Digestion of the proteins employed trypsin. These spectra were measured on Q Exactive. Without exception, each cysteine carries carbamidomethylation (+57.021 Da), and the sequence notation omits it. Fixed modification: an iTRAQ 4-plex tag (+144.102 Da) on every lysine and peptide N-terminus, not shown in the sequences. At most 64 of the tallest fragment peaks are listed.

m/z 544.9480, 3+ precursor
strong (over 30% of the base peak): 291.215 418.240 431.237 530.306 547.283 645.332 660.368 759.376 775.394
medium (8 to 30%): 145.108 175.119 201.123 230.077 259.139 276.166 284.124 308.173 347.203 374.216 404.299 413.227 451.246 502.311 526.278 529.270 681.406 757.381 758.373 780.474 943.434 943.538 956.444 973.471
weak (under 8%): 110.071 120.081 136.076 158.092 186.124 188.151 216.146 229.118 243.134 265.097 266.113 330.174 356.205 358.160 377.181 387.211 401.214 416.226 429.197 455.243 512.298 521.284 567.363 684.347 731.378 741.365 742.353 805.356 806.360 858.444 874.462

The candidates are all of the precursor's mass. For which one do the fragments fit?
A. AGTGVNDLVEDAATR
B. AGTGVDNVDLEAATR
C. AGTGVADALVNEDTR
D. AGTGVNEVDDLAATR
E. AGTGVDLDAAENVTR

It is B, AGTGVDNVDLEAATR. b and y ions matched to peaks: 10 for A, 16 for B, 6 for C, 8 for D and 7 for E.

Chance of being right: 0.99
Fragment ions:
- 145.108: intact tag
- 158.092: y1-NH3
- 175.119: y1
- 188.151: a1
- 201.123: int(DL-CO)
- 216.146: b1
- 229.118: int(DL)
- 230.077: int(DN)
- 243.134: int(LE)
- 259.139: y2-NH3
- 276.166: y2
- 330.174: y3-NH3
- 347.203: y3
- 356.205: b3-H2O
- 358.160: int(DLE)
- 374.216: b3
- 401.214: y4-NH3
- 413.227: b4-H2O
- 418.240: y4
- 429.197: int(DLEA)
- 431.237: b4
- 502.311: a5
- 512.298: b5-H2O
- 529.270: y5-H2O
- 530.306: b5
- 547.283: y5
- 645.332: b6
- 660.368: y6
- 731.378: a7
- 741.365: b7-H2O
- 742.353: b7-NH3
- 757.381: y7-H2O
- 758.373: y7-NH3
- 759.376: b7
- 775.394: y7
- 858.444: b8
- 874.462: y8
- 956.444: b9-NH3
- 973.471: b9